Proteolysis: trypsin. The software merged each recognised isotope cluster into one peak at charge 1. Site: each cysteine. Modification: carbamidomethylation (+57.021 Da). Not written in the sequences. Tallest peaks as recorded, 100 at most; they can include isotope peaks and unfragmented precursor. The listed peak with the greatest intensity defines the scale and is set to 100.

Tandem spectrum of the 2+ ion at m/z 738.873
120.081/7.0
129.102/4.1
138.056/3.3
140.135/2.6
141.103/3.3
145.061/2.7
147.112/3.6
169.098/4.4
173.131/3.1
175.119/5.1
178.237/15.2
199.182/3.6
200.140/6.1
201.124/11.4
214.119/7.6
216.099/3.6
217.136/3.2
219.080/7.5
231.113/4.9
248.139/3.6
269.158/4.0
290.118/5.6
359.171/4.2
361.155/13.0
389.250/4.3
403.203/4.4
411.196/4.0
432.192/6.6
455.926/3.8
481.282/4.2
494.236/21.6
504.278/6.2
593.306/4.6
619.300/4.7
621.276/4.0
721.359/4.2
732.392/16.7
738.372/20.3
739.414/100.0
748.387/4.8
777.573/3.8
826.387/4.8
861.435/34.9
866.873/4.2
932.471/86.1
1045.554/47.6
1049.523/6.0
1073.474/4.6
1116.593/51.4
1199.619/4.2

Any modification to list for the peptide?
Yes, it is modified: oxidation on M4.

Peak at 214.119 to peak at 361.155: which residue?
Measured gap 147.036 versus residue mass 147.035: a match to methionine (M) with oxidation.

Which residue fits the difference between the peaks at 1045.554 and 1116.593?
The gap comes to 71.039. The residue that fits is alanine (A), residue mass 71.037.

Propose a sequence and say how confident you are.
1. AAAM(ox)ALAEIDDTLR (confidence 99%)

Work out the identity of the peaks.
175.119 = y1 +R, 389.250 = y3 +TL, 504.278 = y4 +D, 619.300 = y5 +D, 732.392 = y6 +I, 861.435 = y7 +E, 932.471 = y8 +A, 1045.554 = y9 +L, 1116.593 = y10 +A, 214.119 = b3 +AAA, 361.155 = b4 +M(ox), 432.192 = b5 +A, 219.080 = AM(ox) internal, 290.118 = AAM(ox) internal, 403.203 = AM(ox)AL internal

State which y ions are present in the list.
y1, y3, y4, y5, y6, y7, y8, y9 and y10.

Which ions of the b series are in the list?
b3, b4 and b5.

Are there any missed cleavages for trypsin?
Zero missed sites.

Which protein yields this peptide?
Nucleolar protein dao-5-like (LOC118279012, A0A9R0E6Z5, Spodoptera frugiperda), residues 516 to 529 (shared; other genes: 1).